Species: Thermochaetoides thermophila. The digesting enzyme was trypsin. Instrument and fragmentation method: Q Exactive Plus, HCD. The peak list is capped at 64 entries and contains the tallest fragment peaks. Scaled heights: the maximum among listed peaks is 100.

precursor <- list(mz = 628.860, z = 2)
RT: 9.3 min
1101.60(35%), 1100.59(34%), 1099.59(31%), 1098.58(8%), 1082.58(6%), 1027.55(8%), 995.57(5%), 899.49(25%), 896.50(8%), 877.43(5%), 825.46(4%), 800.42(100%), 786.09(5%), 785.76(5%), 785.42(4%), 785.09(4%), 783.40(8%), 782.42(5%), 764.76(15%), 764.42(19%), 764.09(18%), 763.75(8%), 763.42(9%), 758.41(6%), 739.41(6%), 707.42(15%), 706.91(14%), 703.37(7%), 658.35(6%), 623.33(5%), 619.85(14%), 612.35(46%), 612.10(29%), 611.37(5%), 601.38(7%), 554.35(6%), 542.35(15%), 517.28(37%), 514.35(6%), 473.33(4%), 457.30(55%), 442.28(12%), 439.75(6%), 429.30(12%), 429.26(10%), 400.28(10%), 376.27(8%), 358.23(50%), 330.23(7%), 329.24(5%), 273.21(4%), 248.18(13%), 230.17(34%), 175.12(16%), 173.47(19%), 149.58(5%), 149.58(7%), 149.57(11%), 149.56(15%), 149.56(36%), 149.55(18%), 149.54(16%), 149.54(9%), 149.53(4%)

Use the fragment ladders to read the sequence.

Neutral precursor mass: 1255.705 Da, from m/z 628.860 at charge 2+.

Beginning at water plus a proton (19.018), read the y ions from the C-terminus:
y1 175.12: +156.10 = R
y ion 703.37: +528.25 = a gap of unknown composition
y ion 800.42: +97.05 = P
y ion 899.49: +99.07 = V
Step from the last y ion to MH+: 357.22 = Q with the terminal +229.16

b-ion series, N-terminus onward, starting at 1.007 (a proton):
b1 358.23: +357.22 = Q with the terminal +229.16
b2 457.30: +99.07 = V
b3 554.35: +97.05 = P
b ion 825.46: +271.11 = possibly D + R (order not shown)
b ion 896.50: +71.04 = A
b ion 995.57: +99.07 = V
Between the last b ion and the whole peptide (MH+ - H2O): 243.13 = possibly R + S (order not shown)

Between the cleavages of b 995.57 and y 175.12, by the precursor mass: 87.03 = S

Together the steps give (tmt)-QVP(271.11 Da)AVSR, with each open stretch written as its mass.

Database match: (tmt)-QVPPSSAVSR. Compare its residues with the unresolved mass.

- PSS: calculated 271.117, observed 271.11
Whole peptide: calculated 1255.709 Da, measured 1255.705.

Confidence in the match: very high
Explained peaks: 175.12 y1, 230.17 tag ion, 330.23 a1, 358.23 b1, 429.30 a2, 457.30 b2, 554.35 b3, 619.85 prec-H2O 2+, 703.37 y7, 782.42 y8-H2O, 783.40 y8-NH3, 800.42 y8, 825.46 b6, 896.50 b7, 899.49 y9, 995.57 b8